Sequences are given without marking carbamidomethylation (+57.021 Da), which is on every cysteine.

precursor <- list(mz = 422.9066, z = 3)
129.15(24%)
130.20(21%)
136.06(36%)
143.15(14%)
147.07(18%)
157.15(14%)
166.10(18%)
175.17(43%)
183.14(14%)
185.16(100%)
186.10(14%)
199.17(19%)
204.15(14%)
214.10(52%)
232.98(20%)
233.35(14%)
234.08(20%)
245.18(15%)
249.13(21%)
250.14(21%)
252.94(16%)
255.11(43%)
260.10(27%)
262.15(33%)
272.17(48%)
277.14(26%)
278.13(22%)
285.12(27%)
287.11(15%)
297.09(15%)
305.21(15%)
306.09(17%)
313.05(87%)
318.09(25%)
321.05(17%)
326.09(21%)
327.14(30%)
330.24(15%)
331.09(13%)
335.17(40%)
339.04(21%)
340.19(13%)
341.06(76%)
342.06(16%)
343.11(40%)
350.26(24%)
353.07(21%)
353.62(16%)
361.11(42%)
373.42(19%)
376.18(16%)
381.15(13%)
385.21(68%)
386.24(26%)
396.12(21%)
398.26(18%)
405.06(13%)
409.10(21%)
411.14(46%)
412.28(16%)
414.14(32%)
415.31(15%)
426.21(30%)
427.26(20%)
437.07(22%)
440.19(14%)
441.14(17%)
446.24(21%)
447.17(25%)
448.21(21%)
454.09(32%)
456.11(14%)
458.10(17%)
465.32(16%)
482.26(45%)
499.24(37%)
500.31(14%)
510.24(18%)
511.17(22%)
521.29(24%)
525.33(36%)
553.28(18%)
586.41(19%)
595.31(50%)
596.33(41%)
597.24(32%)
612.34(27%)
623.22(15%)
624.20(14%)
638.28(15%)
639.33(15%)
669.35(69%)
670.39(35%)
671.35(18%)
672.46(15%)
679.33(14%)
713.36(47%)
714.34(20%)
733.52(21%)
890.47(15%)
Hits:
1. KALLVM[Oxidation]FICR	near certain
Molecular formula: C57H99N15O13S2 | Bonds covered: 6 of 9 | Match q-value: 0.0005 | Protein match: Redoxin (Tery_3842, Q10XZ0) | Protein's organism: Trichodesmium erythraeum | Observed mass: 1265.698 Da | Stretches of unproven order: K1-L4
Ions assigned: 157.15 is y1-H2O or b3++, 175.17 is y1, 183.14 is b2-NH3, 318.09 is y2-NH3, 335.17 is y2, 426.21 is b4, 448.21 is y3, 525.33 is b5, 595.31 is y4

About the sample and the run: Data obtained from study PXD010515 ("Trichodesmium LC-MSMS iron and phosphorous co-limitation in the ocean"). The origin of the sample is Trichodesmium erythraeum IMS101. Sample details: strain: IMS101. Protease: trypsin. Run on Orbitrap Fusion. Expect fragment mass errors of up to 0.5 m/z.